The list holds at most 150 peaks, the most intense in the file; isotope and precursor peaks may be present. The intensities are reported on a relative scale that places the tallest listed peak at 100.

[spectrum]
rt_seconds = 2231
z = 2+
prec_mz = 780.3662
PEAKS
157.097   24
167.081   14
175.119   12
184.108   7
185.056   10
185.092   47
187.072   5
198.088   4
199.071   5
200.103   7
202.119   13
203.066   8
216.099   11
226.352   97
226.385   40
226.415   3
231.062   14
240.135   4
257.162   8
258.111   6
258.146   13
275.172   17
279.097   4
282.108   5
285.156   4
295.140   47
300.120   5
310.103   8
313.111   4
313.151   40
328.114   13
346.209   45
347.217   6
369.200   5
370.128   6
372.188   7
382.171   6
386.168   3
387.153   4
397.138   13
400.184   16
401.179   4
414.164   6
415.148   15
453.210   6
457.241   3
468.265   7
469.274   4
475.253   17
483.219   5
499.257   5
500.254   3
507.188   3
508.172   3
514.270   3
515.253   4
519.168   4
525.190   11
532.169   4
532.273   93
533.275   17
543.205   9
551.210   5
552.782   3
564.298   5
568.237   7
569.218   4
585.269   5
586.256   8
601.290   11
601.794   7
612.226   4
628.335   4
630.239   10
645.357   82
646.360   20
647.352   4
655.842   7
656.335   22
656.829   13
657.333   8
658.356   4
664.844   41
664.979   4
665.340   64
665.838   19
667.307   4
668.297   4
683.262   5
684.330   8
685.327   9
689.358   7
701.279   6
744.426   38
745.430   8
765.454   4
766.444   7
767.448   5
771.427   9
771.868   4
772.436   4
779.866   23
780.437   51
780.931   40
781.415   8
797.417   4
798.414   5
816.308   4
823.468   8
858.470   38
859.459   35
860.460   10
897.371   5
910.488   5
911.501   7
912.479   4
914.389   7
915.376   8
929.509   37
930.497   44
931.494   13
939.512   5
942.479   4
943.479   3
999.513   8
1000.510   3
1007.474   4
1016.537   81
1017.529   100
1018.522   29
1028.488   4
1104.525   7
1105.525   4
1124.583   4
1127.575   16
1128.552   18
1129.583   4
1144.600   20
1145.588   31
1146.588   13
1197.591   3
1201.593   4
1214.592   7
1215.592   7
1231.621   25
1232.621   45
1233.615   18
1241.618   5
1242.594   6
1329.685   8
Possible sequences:
1. DDPSQSAN(deam)VLGEAQK (98%)
Modified residues: deamidation on N8; Molecular formula: C63H102N18O28; Monoisotopic mass: 1558.7111 Da; Matched intensity: 57%; Bonds covered: 12 of 14; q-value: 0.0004; Protein match: Immunoglobulin G-binding protein A (spa, P38507); Position in protein: 70-84; Measured neutral mass: 1558.718 Da
Fragment matches: 157.097: int. PS-CO, 167.081: int. PS-H2O, 185.092: int. PS, 187.072: int. AN(deam), 198.088: int. SQ-H2O, 200.103: int. AQ, 203.066: a2, 216.099: int. SQ, 231.062: b2, 257.162: y2-H2O, 258.111: int. GEA, 258.146: y2-NH3, 275.172: y2, 295.140: int. PSQ-H2O, 300.120: a3, 310.103: b3-H2O, 313.151: int. PSQ, 328.114: b3, 346.209: y3, 386.168: int. GEAQ, 387.153: a4, 397.138: b4-H2O, 400.184: int. PSQS, 415.148: b4, 457.241: y4-H2O, 475.253: y4, 500.254: y10-H2O++, 514.270: y5-H2O, 515.253: y5-NH3, 525.190: b5-H2O, 532.273: y5, 533.275: y5 iso1, 543.205: b5, 564.298: y11-H2O++, 612.226: b6-H2O, 628.335: y6-NH3, 630.239: b6, 645.357: y6, 646.360: y6 iso1, 656.335: y13-H2O++, 665.340: y13++, 665.838: y13++ iso1, 683.262: b7-H2O, 701.279: b7, 744.426: y7, 745.430: y7 iso1, 771.868: precursor-NH3++, 816.308: b8, 859.459: y8, 860.460: y8 iso1, 897.371: b9-H2O, 912.479: y9-H2O, 915.376: b9, 930.497: y9, 931.494: y9 iso1, 999.513: y10-H2O, 1000.510: y10-H2O iso1, 1017.529: y10, 1127.575: y11-H2O, 1128.552: y11-NH3, 1145.588: y11, 1146.588: y11 iso1, 1214.592: y12-H2O, 1215.592: y12-NH3, 1232.621: y12, 1233.615: y12 iso1, 1329.685: y13

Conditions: Sample origin: Homo sapiens. Sample conditions: strain: MCF7; material: cells; extract: pan-14-3-3 immunoprecipitation. Digestion protease: trypsin. Spectra were recorded on Orbitrap Exploris 480 using HCD fragmentation.